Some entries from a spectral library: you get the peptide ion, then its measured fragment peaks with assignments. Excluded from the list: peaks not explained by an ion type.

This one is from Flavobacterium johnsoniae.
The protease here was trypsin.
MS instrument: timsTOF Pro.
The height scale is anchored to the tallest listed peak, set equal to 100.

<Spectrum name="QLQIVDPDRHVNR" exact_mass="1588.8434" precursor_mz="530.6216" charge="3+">
<mz_array>242.147 289.159 341.195 352.196 353.182 438.237 504.752 524.616 545.779 554.288 564.352 610.823 611.330 665.848 666.332 679.374 876.452 893.469 1348.706</mz_array>
<intensity_array>2 4 4 18 14 11 20 40 10 41 3 29 32 37 8 25 3 100 62</intensity_array>
<ann>"b2" "y2" "y5^2" "b3-H2O" "b3-NH3" "y7-H2O^2" "y8^2" "precursor-H2O^3" "y9-NH3^2" "y9^2" "b5-H2O" "y10^2" "y10^2 13C" "y11-H2O^2" "y11-NH3^2" "b6-H2O" "y7-NH3" "y7" "y11"</ann>
</Spectrum>
Confidence: 99%